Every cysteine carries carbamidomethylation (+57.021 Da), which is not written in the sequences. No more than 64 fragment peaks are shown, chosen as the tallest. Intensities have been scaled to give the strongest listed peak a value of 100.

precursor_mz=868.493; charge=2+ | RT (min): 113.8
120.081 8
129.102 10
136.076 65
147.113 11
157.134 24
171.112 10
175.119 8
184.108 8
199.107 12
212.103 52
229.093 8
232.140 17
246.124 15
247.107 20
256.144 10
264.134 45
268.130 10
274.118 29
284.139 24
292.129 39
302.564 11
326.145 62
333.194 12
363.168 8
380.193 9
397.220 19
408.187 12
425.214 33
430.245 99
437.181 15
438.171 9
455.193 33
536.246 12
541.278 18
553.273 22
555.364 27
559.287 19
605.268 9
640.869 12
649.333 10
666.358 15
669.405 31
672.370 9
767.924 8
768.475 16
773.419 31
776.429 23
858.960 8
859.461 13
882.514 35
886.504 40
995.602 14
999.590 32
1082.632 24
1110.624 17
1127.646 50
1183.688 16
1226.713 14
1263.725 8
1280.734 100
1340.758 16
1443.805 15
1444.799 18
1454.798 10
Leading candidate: ALPNNVQILTLEPWK (99%)
Modified residues: none
Chemical formula: C81H130N20O22
Explained intensity: 39%
Backbone bonds with an ion: 13 of 14
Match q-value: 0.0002
Ions assigned: 129.10 y1-H2O | 147.11 y1 | 157.13 a2 | 326.15 PNN internal | 333.19 y2 | 425.21 PNNV internal | 430.25 y3 | 541.28 y4-H2O | 553.27 PNNVQ internal | 559.29 y4 | 666.36 PNNVQI internal | 672.37 y5 | 773.42 y6 | 776.43 y13(2+) | 886.50 y7 | 999.59 y8 | 1110.62 y9-NH3 | 1127.65 y9 | 1226.71 y10 | 1340.76 y11 | 1454.80 y12
Likely co-fragmented peptide: QYYPTSLNVNPLLGR, charge 2, m/z 867.96; its peaks: 175.12 y1 | 232.14 y2 | 292.13 b2 | 455.19 b3 | 555.36 y5 | 669.41 y6 | 768.48 y7 | 882.51 y8 | 995.60 y9 | 1082.63 y10 | 1280.73 y12 | 1443.81 y13

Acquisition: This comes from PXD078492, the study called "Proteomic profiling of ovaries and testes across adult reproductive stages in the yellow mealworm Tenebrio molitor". The specimen is from Tenebrio molitor. Gonad proteins digested to peptides; EASY-nLC 1200 with C18 trap and 15 cm analytical column, 120-min gradient, Q Exactive HF, data-dependent acquisition. Experimental condition: material: ovary; time: 1 days post-eclosion. Enzyme used for proteolysis: trypsin. Run on Q Exactive HF, fragmented with HCD.